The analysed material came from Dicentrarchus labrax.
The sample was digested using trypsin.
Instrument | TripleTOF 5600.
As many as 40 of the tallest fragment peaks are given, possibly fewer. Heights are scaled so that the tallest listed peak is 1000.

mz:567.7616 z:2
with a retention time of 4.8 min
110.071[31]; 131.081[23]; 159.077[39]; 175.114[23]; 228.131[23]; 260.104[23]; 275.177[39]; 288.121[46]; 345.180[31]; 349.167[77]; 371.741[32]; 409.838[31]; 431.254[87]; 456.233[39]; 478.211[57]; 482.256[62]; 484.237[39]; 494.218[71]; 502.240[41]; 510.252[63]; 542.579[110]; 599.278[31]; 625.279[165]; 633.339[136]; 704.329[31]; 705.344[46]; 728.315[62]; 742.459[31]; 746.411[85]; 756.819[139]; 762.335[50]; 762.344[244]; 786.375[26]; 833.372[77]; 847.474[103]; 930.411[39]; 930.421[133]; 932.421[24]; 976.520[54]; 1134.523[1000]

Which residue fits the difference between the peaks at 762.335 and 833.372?
Gap: 71.037 | Match: alanine (A) | Residue mass: 71.037

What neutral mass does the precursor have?
The calculation (m/z − 1.00728) × 2 returns 1133.509 Da.

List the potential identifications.
FGPAHFEC[+71.0371]R
Assignment confidence: 99%

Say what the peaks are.
349.167 y2; 478.211 y3; 625.279 y4; 762.335 y5; 833.372 y6; 930.421 y7; 494.218 y8 2+; 510.252 b5; 482.256 a5; 1134.523 p; 110.071 imm(H)

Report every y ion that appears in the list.
y2, y3, y4, y5, y6, y7 and y8.